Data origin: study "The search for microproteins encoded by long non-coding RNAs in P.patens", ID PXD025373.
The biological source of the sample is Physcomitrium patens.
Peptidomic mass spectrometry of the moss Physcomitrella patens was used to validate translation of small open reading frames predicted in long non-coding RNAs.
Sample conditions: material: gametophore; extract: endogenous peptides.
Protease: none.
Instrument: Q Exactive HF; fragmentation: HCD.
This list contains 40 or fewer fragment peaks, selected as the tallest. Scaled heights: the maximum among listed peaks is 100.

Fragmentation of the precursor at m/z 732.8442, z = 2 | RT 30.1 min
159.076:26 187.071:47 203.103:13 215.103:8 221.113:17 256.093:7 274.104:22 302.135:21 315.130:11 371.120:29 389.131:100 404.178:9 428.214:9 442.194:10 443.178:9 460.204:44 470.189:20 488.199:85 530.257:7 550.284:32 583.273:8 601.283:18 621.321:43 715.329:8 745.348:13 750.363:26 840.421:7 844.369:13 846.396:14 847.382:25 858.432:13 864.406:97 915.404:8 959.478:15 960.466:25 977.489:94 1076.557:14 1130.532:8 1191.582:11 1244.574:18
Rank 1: DASDVINEAKSNTT (0.99)
Calculated mass: 1463.6740 Da
Error: -0.1 ppm
From protein: Uncharacterized protein (LOC112272658, A0A2K1IX92)
Residues: 201-214
Protein's organism: Physcomitrium patens
Ion assignments: b4 389.131, y8 864.406, y9 977.489, b5 488.199, b2 187.071, a5 460.204, y6 621.321, y5 550.284, b4-H2O 371.120, y7 750.363, a2 159.076, y8-NH3 847.382, y9-NH3 960.466, b3 274.104, internal SDV 302.135, b5-H2O 470.189, b6 601.283, b12 1244.574, y2 221.113, y9-H2O 959.478, y10 1076.557, y8-H2O 846.396, y2-H2O 203.103, b8 844.369, y11 1191.582, internal NEA 315.130, y4-H2O 404.178, internal INEA 428.214, b7 715.329, b6-H2O 583.273, b9 915.404, b11 1130.532, internal DV 215.103, b3-H2O 256.093